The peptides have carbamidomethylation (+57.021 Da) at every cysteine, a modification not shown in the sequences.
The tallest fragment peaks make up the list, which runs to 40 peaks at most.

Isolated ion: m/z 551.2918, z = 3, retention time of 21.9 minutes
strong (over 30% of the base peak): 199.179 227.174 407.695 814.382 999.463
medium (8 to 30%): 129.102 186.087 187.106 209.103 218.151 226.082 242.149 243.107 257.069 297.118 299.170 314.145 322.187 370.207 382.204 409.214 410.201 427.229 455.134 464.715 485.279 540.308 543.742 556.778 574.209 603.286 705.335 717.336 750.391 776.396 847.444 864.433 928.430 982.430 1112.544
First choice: ILQNALANPNM[Oxidation]THAK 99%
PTMs: oxidation on M11; Chemical formula: C70H118N22O22S; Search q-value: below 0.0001; Residues the ladder does not order: Q3-A5, M11-H13, A14-K15
Ion assignments: 129.102 = y1-H2O, 186.087 = internal-NA, 199.179 = a2, 209.103 = internal-HA, 218.151 = y2, 227.174 = b2, 242.149 = internal-LQ, 243.107 = internal-QN, 299.170 = internal-NAL, 314.145 = internal-QNA, 370.207 = internal-NALA, 407.695 = y7++, 427.229 = internal-LQNA, 464.715 = y8++, 540.308 = b5, 556.778 = y10++, 603.286 = y5, 717.336 = y6, 814.382 = y7, 928.430 = y8, 982.430 = y9-NH3, 999.463 = y9, 1112.544 = y10

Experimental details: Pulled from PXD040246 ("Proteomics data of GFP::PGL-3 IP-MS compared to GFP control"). The sample comes from Caenorhabditis elegans. Experimental condition: material: embryos; treatment: heat stress (26 °C); extract: GFP-Trap immunoprecipitation. Digestion of the proteins employed trypsin. The measurements used Orbitrap Exploris 480 as the mass spectrometer and HCD for fragmentation.